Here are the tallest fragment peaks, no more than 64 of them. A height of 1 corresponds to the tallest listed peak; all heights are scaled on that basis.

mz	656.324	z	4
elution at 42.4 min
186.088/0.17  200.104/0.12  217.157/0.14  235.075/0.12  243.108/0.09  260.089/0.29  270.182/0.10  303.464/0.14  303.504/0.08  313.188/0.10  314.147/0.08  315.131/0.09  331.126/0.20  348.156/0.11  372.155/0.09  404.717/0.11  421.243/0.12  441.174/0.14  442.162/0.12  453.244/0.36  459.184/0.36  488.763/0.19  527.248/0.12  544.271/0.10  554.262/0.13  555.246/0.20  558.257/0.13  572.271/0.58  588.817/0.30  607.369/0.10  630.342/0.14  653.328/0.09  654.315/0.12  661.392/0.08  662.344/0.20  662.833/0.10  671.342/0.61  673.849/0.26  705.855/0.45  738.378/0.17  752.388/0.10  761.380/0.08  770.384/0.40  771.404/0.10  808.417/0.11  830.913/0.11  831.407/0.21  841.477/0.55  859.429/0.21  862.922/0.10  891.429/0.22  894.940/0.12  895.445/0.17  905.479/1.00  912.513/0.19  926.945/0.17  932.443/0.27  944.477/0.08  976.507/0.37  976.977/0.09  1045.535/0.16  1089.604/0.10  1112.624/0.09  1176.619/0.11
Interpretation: SGDAQIVVAGGQESM[+15.9949]SLAPHVM[+15.9949]HLR (0.99)
Modifications: oxidation on M15 and oxidation on M22; Molecular formula: C109H180N34O37S2; Monoisotopic mass: 2621.2690 Da; Bonds covered: 16 of 24; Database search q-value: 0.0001; Residues the ladder does not order: S1-D3, G11-Q12, H20-R25
Matched peaks: internal GQ = 186.088; internal AQ = 200.104; internal SM[+15.9949] = 235.075; internal GGQ = 243.108; b3 = 260.089; internal VVA = 270.182; internal AQI = 313.188; internal AGGQ = 314.147; internal DAQ = 315.131; b4 = 331.126; internal GDAQ = 372.155; y6++ = 404.717; y7-CH4SO++ = 421.243; b5-H2O = 441.174; b5-NH3 = 442.162; y7++ = 453.244; b5 = 459.184; y8++ = 488.763; a6 = 544.271; b6-H2O = 554.262; b6-NH3 = 555.246; b6 = 572.271; y10++ = 588.817; y5-CH4SO = 607.369; y11-CH4SO++ = 630.342; b7-H2O = 653.328; b7-NH3 = 654.315; y11++ = 662.344; b7 = 671.342; y12++ = 705.855; y13-CH4SO++ = 738.378; b8-H2O = 752.388; y13-H2O++ = 761.380; y13++ = 770.384; y6 = 808.417; y15-CH4SO++ = 830.913; y7-CH4SO = 841.477; y16-CH4SO++ = 859.429; y15++ = 862.922; y16++ = 891.429; y7 = 905.479; y8-CH4SO = 912.513; y17++ = 926.945; y8 = 976.507; y9 = 1089.604

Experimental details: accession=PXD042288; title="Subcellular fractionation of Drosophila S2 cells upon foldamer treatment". Sample source (organism): Drosophila melanogaster. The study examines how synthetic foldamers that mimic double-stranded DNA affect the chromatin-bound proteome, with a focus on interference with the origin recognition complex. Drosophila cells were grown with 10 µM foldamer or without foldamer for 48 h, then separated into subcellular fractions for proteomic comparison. Recorded for this sample: material: cultured cells; medium: Schneider's Drosophila medium; time: 48 h. Cleaved with trypsin. Fragmentation: HCD; instrument: Q Exactive HF.